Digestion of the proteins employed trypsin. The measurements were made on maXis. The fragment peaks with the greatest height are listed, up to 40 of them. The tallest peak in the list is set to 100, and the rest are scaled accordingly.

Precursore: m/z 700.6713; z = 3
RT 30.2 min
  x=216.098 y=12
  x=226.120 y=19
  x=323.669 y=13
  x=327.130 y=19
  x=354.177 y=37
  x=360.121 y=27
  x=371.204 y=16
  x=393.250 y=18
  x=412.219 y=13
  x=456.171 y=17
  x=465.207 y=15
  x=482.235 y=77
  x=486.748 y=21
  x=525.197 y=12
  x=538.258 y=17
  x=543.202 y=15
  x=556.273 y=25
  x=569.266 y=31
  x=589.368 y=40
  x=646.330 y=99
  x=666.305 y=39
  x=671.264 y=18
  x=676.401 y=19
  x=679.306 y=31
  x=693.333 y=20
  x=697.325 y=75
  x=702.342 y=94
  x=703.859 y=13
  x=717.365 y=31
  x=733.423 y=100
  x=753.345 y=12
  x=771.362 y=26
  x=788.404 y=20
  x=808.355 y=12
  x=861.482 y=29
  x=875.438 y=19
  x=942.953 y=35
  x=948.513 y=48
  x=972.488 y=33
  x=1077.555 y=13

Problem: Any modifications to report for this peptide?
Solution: The answer is no.

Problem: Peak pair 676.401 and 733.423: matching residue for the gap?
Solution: With a residue mass of 57.021, glycine (G) matches the gap of 57.022.

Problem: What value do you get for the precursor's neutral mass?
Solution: First m/z − 1.00728, then × 3: 2098.992 Da.

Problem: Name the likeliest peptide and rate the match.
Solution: SQPQQQPNDESQGSPVFVK
Chance of being right: 0.99

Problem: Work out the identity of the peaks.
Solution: b2 (216.098), int. QP (226.120), int. PND (327.130), int. QPQ (354.177), y3 (393.250), int. PNDE (456.171), int. QPQQ (482.235), int. PNDES (543.202), b5 (569.266), y5 (589.368), int. PNDESQ (671.264), y6 (676.401), y13-H2O++ (693.333), b6 (697.325), y13++ (702.342), y7 (733.423), y8 (861.482), y17++ (942.953), y9 (948.513), y10 (1077.555)

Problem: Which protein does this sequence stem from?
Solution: T3F20.1 protein (T3F20.1, Q9LPI3), residues 464 to 482 (not unique: other genes encoding it, 6).

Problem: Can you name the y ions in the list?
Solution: y3, y5, y6, y7, y8, y9, y10, y13 and y17.

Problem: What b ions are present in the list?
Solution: b2, b5 and b6.

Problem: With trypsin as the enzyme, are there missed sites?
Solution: No.